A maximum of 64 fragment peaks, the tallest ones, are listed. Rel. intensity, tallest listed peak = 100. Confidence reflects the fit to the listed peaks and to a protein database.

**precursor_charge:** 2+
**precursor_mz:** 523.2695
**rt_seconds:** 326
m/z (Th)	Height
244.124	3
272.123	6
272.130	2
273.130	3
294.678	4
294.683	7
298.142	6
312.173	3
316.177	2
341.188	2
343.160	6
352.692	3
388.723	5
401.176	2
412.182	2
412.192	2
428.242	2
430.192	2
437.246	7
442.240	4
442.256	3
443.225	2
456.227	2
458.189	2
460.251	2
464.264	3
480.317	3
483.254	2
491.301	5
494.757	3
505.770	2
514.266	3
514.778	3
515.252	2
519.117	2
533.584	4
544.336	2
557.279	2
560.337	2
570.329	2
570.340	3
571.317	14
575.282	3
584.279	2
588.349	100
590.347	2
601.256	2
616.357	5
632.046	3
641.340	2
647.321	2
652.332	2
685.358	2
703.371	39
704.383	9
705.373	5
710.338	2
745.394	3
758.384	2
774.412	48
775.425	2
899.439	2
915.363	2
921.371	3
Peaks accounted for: {"y4": 491.301, "y5 +P": 588.349, "y5^2": 294.678, "y6 +D": 703.371, "y7 +A": 774.412, "y8^2 +V": 437.246, "y9^2 +D": 494.757, "b3 +GDV": 272.123, "b4 +A": 343.160, "b5 +D": 458.189, "b9": 899.439, "y5-H2O": 570.340, "y5-NH3": 571.317, "y6-H2O": 685.358, "y8-H2O^2": 428.242, "a3": 244.124, "a5": 430.192, "prec-H2O^2": 514.266, "internal PSRT": 442.240}
Suggested sequence: GDVADPSRTK [firm, 99%]
Modified residues: none
Molecular formula: C42H72N14O17
Error: +4.3 ppm
Backbone bonds with an ion: 7 of 9
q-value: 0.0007
Residues whose order the peaks leave open: S7-T9

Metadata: Derived from Mus musculus. Sample details: material: liver; extract: endogenous peptide extract. Prep note: protease digestion skipped. Note that the instrument was timsTOF HT.